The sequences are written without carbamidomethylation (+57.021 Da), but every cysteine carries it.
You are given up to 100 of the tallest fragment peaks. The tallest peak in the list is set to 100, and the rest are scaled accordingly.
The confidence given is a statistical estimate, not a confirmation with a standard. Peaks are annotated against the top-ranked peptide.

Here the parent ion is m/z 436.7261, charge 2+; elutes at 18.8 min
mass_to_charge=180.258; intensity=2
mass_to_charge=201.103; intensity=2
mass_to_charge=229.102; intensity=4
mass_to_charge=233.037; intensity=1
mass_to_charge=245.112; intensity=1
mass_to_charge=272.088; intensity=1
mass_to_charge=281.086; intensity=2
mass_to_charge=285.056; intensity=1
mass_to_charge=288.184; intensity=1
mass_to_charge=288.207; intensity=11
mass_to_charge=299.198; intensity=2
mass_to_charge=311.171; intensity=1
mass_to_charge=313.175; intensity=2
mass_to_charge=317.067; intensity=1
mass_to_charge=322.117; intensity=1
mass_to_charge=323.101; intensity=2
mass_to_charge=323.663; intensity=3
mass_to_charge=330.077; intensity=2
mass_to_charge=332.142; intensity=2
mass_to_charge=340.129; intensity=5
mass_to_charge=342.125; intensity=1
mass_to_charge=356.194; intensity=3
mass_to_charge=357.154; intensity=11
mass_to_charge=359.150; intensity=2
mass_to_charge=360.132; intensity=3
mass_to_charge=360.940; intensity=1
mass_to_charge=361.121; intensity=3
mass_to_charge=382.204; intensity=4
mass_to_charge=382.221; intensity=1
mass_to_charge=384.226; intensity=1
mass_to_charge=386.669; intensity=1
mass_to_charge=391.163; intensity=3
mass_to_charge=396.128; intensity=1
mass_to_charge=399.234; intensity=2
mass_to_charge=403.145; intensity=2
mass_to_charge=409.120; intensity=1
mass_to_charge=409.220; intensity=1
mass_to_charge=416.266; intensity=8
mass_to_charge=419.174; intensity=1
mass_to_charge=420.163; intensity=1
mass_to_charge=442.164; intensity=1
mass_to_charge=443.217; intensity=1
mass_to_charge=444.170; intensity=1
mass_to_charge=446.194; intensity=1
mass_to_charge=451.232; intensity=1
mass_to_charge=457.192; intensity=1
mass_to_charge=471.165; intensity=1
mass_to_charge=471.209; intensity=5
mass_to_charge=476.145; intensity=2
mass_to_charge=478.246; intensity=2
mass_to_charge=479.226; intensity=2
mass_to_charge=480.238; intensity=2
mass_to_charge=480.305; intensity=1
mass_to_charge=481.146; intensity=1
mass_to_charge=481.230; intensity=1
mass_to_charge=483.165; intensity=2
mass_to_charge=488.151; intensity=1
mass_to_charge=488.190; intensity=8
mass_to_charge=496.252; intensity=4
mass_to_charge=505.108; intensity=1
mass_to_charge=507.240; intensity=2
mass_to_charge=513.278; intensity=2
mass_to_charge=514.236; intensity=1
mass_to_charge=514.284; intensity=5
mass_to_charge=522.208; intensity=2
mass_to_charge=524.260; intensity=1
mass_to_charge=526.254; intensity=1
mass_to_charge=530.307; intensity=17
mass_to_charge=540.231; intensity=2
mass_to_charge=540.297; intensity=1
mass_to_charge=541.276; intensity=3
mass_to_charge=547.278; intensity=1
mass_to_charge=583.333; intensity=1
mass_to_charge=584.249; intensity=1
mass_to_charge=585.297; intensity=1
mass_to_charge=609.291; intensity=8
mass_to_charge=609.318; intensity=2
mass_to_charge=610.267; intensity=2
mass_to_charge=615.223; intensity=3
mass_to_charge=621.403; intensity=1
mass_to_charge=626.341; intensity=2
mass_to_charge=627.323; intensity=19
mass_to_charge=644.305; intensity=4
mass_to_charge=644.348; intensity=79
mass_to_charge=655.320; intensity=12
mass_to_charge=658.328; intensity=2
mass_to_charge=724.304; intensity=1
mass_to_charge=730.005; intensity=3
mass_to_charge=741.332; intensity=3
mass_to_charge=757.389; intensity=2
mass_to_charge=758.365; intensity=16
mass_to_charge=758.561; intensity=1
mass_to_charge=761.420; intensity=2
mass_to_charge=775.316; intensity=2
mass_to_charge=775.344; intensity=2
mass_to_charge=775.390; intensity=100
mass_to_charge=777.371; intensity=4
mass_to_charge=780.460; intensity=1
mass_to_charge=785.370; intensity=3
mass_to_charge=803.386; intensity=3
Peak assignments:
y2 +IR	288.21
y3 +Q	416.27
y4 +N	530.31
y5 +N	644.35
y6 +M	775.39
b2 +PM	229.10
b4 +NN	457.19
y3-NH3	399.23
y4-NH3	513.28
y5-NH3	627.32
y6-NH3	758.37
a2	201.10
internal-NQI	356.19
internal-NNQ	357.15
internal-MNN	360.13
Best hit: PMNNQIR (98%)
Modified residues: none
Mass error: +4.8 ppm
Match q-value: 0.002
Stretches of unproven order: I6-R7

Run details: Digestion was done with trypsin. The experiment used timsTOF Pro as its mass spectrometer.